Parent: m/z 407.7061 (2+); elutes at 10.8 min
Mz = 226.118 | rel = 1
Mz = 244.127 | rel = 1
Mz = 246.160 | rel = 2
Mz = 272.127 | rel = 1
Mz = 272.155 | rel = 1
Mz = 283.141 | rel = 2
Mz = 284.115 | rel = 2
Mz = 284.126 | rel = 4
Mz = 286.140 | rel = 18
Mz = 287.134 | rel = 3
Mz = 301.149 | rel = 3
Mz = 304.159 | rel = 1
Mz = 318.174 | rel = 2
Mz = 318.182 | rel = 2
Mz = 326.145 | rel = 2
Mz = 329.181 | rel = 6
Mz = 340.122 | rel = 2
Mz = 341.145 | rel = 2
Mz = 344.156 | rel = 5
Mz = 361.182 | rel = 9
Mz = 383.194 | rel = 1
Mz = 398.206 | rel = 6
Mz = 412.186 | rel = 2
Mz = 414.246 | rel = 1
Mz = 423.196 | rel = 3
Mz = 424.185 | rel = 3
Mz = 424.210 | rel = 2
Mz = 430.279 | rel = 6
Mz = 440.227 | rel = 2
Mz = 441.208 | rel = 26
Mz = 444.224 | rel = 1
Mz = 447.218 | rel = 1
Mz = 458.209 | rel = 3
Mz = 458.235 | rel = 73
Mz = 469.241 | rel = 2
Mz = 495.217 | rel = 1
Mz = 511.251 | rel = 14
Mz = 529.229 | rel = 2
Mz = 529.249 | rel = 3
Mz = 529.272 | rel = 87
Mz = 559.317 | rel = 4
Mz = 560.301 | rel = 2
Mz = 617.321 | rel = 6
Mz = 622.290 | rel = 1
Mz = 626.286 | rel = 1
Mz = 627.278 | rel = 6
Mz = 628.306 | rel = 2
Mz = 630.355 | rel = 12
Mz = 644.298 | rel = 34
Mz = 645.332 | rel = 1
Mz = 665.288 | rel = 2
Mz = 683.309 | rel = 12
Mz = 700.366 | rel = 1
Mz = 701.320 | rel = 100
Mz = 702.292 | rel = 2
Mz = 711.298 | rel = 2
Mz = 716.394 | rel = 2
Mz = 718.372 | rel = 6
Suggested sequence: LGDAPGER
Confidence in the match: high
Mods: none
Calculated mass: 813.3981 Da
Matched intensity: 79%
Bonds covered: 6 of 7
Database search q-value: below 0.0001
From protein: Serine palmitoyltransferase (spt, A0A0H3C7E9)
Location: 169-176
Taxon: Caulobacter vibrioides
Observed mass: 813.398 Da
Order not fixed by the main ion series: E7-R8
Matched peaks:
Mz = 226.118 | rel = 1 | label = int APG
Mz = 244.127 | rel = 1 | label = unassigned
Mz = 246.160 | rel = 2 | label = unassigned
Mz = 272.127 | rel = 1 | label = unassigned
Mz = 272.155 | rel = 1 | label = unassigned
Mz = 283.141 | rel = 2 | label = unassigned
Mz = 284.115 | rel = 2 | label = unassigned
Mz = 284.126 | rel = 4 | label = int DAP
Mz = 286.140 | rel = 18 | label = b3
Mz = 287.134 | rel = 3 | label = y2-17
Mz = 301.149 | rel = 3 | label = unassigned
Mz = 304.159 | rel = 1 | label = y2
Mz = 318.174 | rel = 2 | label = unassigned
Mz = 318.182 | rel = 2 | label = unassigned
Mz = 326.145 | rel = 2 | label = unassigned
Mz = 329.181 | rel = 6 | label = unassigned
Mz = 340.122 | rel = 2 | label = unassigned
Mz = 341.145 | rel = 2 | label = int GDAP
Mz = 344.156 | rel = 5 | label = y3-17
Mz = 361.182 | rel = 9 | label = y3
Mz = 383.194 | rel = 1 | label = unassigned
Mz = 398.206 | rel = 6 | label = unassigned
Mz = 412.186 | rel = 2 | label = unassigned
Mz = 414.246 | rel = 1 | label = unassigned
Mz = 423.196 | rel = 3 | label = unassigned
Mz = 424.185 | rel = 3 | label = unassigned
Mz = 424.210 | rel = 2 | label = unassigned
Mz = 430.279 | rel = 6 | label = unassigned
Mz = 440.227 | rel = 2 | label = y4-18
Mz = 441.208 | rel = 26 | label = y4-17
Mz = 444.224 | rel = 1 | label = unassigned
Mz = 447.218 | rel = 1 | label = unassigned
Mz = 458.209 | rel = 3 | label = unassigned
Mz = 458.235 | rel = 73 | label = y4
Mz = 469.241 | rel = 2 | label = unassigned
Mz = 495.217 | rel = 1 | label = unassigned
Mz = 511.251 | rel = 14 | label = b6
Mz = 529.229 | rel = 2 | label = unassigned
Mz = 529.249 | rel = 3 | label = unassigned
Mz = 529.272 | rel = 87 | label = y5
Mz = 559.317 | rel = 4 | label = unassigned
Mz = 560.301 | rel = 2 | label = unassigned
Mz = 617.321 | rel = 6 | label = unassigned
Mz = 622.290 | rel = 1 | label = unassigned
Mz = 626.286 | rel = 1 | label = y6-18
Mz = 627.278 | rel = 6 | label = y6-17
Mz = 628.306 | rel = 2 | label = unassigned
Mz = 630.355 | rel = 12 | label = unassigned
Mz = 644.298 | rel = 34 | label = y6
Mz = 645.332 | rel = 1 | label = unassigned
Mz = 665.288 | rel = 2 | label = unassigned
Mz = 683.309 | rel = 12 | label = y7-18
Mz = 700.366 | rel = 1 | label = unassigned
Mz = 701.320 | rel = 100 | label = y7
Mz = 702.292 | rel = 2 | label = unassigned
Mz = 711.298 | rel = 2 | label = unassigned
Mz = 716.394 | rel = 2 | label = unassigned
Mz = 718.372 | rel = 6 | label = unassigned

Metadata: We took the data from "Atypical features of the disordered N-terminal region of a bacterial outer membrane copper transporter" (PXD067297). The sample comes from Caulobacter vibrioides NA1000. Sample conditions: strain: NA1000; medium: PYE. Protein digestion was performed with trypsin. Spectrometer: timsTOF Pro.